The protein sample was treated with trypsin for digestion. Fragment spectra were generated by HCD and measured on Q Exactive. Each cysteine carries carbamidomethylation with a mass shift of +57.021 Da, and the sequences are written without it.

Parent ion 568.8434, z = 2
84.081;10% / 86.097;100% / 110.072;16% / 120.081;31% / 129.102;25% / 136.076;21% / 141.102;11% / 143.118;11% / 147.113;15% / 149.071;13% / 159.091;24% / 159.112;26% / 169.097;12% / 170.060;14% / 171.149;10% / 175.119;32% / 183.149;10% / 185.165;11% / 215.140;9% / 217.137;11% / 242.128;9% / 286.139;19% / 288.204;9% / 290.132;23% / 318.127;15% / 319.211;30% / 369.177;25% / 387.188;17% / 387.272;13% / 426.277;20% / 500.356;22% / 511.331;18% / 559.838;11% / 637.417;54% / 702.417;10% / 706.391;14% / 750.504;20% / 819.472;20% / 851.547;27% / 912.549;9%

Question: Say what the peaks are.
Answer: 86.097 immonium L/I | 110.072 immonium H | 175.119 y1 | 215.140 internal-LT | 286.139 b3 | 288.204 y2 | 319.211 y5(2+) | 369.177 b4-H2O | 387.188 b4 | 387.272 y3 | 426.277 y7(2+) | 500.356 y4 | 511.331 y9(2+) | 559.838 precursor-H2O(2+) | 637.417 y5 | 750.504 y6 | 851.547 y7

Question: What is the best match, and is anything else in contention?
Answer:
1) DGLTIHLVIR: 99%

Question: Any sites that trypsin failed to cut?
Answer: None present.

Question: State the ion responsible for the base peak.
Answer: What appears at m/z 86.097 is immonium L/I, namely the immonium ion of leucine or isoleucine.

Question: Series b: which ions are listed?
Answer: b3 and b4.